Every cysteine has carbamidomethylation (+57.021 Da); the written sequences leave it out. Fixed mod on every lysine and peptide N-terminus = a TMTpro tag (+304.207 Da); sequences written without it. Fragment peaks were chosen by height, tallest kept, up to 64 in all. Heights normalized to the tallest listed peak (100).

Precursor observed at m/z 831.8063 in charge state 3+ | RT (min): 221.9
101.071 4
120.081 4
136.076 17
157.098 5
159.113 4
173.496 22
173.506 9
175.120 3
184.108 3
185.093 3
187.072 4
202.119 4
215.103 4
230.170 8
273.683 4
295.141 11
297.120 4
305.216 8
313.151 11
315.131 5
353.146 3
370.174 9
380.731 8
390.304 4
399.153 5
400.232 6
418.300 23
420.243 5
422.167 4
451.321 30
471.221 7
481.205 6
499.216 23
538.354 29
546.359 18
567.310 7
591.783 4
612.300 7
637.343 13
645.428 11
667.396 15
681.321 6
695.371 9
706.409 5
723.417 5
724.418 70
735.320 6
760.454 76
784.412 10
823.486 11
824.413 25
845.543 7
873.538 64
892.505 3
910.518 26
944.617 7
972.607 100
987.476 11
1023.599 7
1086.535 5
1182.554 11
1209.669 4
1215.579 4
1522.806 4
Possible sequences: {"LQVDIVPSQGEISVGESK": "99%"}
Modified residues: only the fixed ones
Molecular formula: C97[13C]14H187N23[15N]4O36
Matched intensity: 72%
Backbone bonds with an ion: 14 of 17
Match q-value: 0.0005
Observed mass: 2492.397 Da
Cleavage: one end was not made by the enzyme
Order not fixed by the main ion series: P7-Q9, G10-E11
Identified fragments: 972.607: b(6)+, 760.454: b(4)+, 724.418: y(4)+, 873.538: b(5)+, 451.321: y(1)+, 538.354: y(2)+, 910.518: y(6)+, 418.300: b(1)+, 499.216: internal PSQGE, 546.359: b(2)+, 667.396: y(3)+, 823.486: y(5)+, 645.428: b(3)+, 313.151: internal PSQ, 295.141: internal PSQ-H2O, 370.174: internal PSQG, 305.216: cleaved tag, 944.617: a(6)+, 845.543: a(5)+, 612.300: internal PSQGEI, 1023.599: y(7)+, 315.131: internal QGE, 706.409: y(4)-H2O+, 157.098: internal VG, 390.304: a(1)+, 187.072: internal GE, 297.120: internal QGE-H2O, 101.071: Q immonium, 1209.669: y(9)+, 215.103: internal VD, 185.093: internal PS, 892.505: y(6)-H2O+

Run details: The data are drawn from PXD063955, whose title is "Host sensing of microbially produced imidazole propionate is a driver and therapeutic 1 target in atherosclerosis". The sample is from Mus musculus. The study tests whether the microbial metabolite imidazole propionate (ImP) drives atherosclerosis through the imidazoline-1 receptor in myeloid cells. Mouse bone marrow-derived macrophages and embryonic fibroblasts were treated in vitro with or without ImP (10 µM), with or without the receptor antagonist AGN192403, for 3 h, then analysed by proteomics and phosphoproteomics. Cells lysed in 2% SDS/TCEP buffer with protease and phosphatase inhibitors, boiled, clarified; protein digested and analysed by LC-MS/MS on an Orbitrap Fusion, likely isobaric-labelled multiplexes with peptide fractions. Digestion protease: trypsin. The instrument was Orbitrap Fusion, and the fragmentation method was HCD.